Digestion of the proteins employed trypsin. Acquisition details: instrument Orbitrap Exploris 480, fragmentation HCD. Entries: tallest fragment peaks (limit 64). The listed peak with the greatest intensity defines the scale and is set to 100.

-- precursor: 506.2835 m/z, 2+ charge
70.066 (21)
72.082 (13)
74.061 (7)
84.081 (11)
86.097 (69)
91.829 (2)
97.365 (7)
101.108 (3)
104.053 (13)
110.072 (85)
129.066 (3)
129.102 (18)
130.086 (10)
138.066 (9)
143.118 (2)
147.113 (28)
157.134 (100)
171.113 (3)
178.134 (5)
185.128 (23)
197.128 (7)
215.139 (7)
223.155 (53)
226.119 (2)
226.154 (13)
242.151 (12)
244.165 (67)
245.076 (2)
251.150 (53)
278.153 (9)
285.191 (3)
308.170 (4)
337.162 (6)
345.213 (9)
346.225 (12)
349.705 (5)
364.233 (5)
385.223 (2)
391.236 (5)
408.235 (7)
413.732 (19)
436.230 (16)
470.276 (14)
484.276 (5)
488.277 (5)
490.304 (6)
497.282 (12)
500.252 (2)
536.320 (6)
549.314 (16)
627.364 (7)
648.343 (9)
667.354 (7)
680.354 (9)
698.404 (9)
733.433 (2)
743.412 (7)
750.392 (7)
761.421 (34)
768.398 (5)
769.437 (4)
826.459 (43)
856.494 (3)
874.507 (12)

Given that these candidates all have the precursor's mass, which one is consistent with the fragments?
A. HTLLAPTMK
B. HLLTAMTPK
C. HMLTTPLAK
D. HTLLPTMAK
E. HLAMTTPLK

Which one? B, HLLTAMTPK.

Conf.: 90%
Peak identities:
147.113	y1
244.165	y2
345.213	y3
648.343	y6
761.421	y7
874.507	y8
251.150	b2
364.233	b3
536.320	b5
667.354	b6
768.398	b7
129.102	y1-H2O
130.086	y1-NH3
226.154	y2-H2O
743.412	y7-H2O
856.494	y8-H2O
346.225	b3-H2O
750.392	b7-H2O
223.155	a2
497.282	precursor-H2O++
197.128	internal-LT-H2O
215.139	internal-LT
70.066	Imm-P
74.061	Imm-T
84.081	Imm-K-NH3
86.097	Imm-L/I
101.108	Imm-K
104.053	Imm-M
110.072	Imm-H